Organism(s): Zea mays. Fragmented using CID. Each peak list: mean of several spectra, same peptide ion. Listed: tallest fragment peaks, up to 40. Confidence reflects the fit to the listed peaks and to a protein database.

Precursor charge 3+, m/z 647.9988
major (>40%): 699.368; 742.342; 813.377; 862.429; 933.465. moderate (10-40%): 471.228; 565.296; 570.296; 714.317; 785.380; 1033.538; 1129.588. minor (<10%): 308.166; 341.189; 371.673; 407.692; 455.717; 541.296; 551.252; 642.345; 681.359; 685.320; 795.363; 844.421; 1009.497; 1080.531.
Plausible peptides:
  HAVYVDGAPVAYGTTVGHK: secure
Formula: C88H132N24O26
Monoisotopic mass: 1940.9745 Da
Bonds covered: 13 of 18
Peak labels:
813.38 → b8
862.43 → y8
742.34 → b7
933.47 → y9
699.37 → y7
565.30 → y11++
785.38 → a8
570.30 → b5
471.23 → b4
1129.59 → y11
341.19 → y3
1080.53 → b11
455.72 → b9++
308.17 → b3
681.36 → y7-H2O
642.35 → y6
371.67 → b7++
685.32 → b6
1009.50 → b10
541.30 → y5
795.36 → b8-H2O
844.42 → y8-H2O